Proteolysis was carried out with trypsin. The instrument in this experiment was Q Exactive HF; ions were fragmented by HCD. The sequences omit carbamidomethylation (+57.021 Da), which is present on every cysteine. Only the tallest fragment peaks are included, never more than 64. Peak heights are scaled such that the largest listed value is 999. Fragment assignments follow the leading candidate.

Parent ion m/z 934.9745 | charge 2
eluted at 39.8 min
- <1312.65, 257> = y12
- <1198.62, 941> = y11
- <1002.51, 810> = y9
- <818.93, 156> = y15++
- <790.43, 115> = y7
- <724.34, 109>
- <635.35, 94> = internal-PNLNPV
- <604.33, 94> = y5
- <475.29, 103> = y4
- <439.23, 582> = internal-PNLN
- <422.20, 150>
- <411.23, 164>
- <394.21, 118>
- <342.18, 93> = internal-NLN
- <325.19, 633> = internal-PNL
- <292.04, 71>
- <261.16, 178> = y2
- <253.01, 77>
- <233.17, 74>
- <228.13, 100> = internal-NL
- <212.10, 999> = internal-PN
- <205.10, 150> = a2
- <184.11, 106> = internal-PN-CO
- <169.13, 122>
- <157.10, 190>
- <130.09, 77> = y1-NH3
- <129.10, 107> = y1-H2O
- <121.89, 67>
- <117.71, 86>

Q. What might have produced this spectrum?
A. TMPNLNPVPDSVETLNK
Probability correct: 99%

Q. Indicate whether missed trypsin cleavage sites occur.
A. Missed cleavages: none.

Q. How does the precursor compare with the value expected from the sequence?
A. m/z calculated: 934.9748. Resulting error: -0.3 ppm.

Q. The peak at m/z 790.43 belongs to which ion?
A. That peak, m/z 790.43, is y7: the last 7 residues (SVETLNK), charge 1+.